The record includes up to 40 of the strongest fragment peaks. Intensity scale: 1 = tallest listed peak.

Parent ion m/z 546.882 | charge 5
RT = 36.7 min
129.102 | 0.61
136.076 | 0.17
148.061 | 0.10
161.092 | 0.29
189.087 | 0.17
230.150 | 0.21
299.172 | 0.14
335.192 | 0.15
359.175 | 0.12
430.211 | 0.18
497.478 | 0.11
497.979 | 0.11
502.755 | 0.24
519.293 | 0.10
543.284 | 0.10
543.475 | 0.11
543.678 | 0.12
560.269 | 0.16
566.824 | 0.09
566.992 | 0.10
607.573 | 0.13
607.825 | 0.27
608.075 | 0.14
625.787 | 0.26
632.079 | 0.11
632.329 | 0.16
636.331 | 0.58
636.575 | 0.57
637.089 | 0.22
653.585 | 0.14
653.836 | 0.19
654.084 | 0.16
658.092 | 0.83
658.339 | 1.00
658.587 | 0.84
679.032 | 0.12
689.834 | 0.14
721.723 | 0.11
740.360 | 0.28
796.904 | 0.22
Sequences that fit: {"TSDTYKKWKLTKMDGNWRRGSTA": "probable, 90%"}
Backbone bonds with an ion: 10 of 22
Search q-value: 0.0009
Source protein: Calpain-2 catalytic subunit (CAPN2, P17655)
Protein's organism: Homo sapiens
Annotated peaks: 502.76 y9++, 560.27 y10++, 625.79 y11++, 689.83 y12++, 740.36 y13++, 796.90 y14++, 636.33 y16+++, 679.03 y17+++, 721.72 y18+++, 189.09 b2, 161.09 a2, 543.28 prec-H2O^5, 543.48 prec-NH3^5, 136.08 Y immonium, 543.68 prec-NH3^5 isotope

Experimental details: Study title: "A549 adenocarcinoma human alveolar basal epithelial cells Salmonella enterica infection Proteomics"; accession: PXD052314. The study's record names Escherichia coli and Homo sapiens. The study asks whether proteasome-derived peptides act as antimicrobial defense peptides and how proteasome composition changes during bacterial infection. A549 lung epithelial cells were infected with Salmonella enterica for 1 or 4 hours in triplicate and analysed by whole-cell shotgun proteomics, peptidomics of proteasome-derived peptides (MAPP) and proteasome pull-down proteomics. The sample: strain: A549; material: cells. Sample preparation did not include digestion with a protease. Spectra from Orbitrap Exploris 480, fragmentation method HCD.